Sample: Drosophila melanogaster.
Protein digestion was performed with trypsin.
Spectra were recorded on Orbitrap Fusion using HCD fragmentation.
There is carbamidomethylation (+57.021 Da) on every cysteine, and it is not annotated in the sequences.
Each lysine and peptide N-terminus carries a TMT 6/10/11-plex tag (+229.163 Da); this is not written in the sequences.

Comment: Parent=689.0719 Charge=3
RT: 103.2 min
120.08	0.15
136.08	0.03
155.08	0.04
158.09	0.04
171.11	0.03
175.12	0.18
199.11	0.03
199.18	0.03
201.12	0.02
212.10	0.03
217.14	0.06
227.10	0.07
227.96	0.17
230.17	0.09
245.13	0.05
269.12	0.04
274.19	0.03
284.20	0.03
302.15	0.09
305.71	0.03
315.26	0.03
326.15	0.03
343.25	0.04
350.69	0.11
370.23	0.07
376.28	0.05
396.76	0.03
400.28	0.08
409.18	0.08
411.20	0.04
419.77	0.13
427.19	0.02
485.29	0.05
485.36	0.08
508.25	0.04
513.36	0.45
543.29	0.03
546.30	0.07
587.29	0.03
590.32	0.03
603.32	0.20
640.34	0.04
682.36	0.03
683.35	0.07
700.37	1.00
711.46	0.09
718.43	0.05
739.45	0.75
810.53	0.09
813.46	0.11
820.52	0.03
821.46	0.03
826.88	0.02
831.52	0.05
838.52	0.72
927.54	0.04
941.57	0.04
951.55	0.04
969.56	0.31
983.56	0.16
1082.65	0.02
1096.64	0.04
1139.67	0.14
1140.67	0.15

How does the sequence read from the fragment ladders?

The neutral mass calculated from the precursor m/z 689.0719 and charge 3+ is 2064.194 Da.

y ladder (C-terminus first), start = water + proton (19.018):
y1 175.12: +156.10 = R
y2 274.19: +99.07 = V
y 546.30: +272.11 = a gap of unknown composition
y 603.32: +57.02 = G
y 700.37: +97.05 = P
y 813.46: +113.09 = L/I
y 983.56: +170.10 = possibly A + V, or G + L/I
y 1096.64: +113.08 = L/I
From the final y ion to the whole peptide (MH+): 968.56 = a gap of unknown composition

Reading the b ions from the N-terminus, with a proton (1.007) as the start:
b1 343.25: +342.24 = L/I with the terminal +229.16
b2 400.28: +57.03 = G
b3 513.36: +113.08 = L/I
b5 739.45: +226.09 = possibly E + P
b6 838.52: +99.07 = V
b7 969.56: +131.04 = M
b8 1082.65: +113.09 = L/I
b9 1139.67: +57.02 = G

Between the cleavages of b 1139.67 and y 813.46, by the precursor mass: 113.08 = L/I

Reading, N- to C-terminus: LGL[226.09 Da]VMLGLLPG[272.11 Da]VR (unresolved stretches are given as masses). L = Leu or Ile.

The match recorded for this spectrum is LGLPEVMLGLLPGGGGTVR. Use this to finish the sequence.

PE weighs 226.095, for the gap of 226.09.
GGGT weighs 272.112, for the gap of 272.11.
The whole peptide comes to 2064.197 Da, against 2064.194 measured.

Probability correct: 99%
Ion assignments: 175.12 = y1, 274.19 = y2, 546.30 = y6, 603.32 = y7, 700.37 = y8, 350.69 = y8++, 813.46 = y9, 983.56 = y11, 1096.64 = y12, 343.25 = b1, 400.28 = b2, 513.36 = b3, 739.45 = b5, 838.52 = b6, 969.56 = b7, 1082.65 = b8, 1139.67 = b9, 158.09 = y1-NH3, 682.36 = y8-H2O, 683.35 = y8-NH3, 820.52 = b6-H2O, 951.55 = b7-H2O, 315.26 = a1, 485.36 = a3, 711.46 = a5, 810.53 = a6, 941.57 = a7, 155.08 = internal-PG, 171.11 = internal-GL, 199.11 = internal-PE-CO, 201.12 = internal-TV, 212.10 = internal-PGG, 217.14 = internal-ML-CO, 227.10 = internal-PE, 245.13 = internal-ML, 269.12 = internal-PGGG, 284.20 = internal-LGL, 302.15 = internal-MLG, 326.15 = internal-PGGGG, 427.19 = internal-PGGGGT, 230.17 = whole tag, 1140.67 = b9 M+1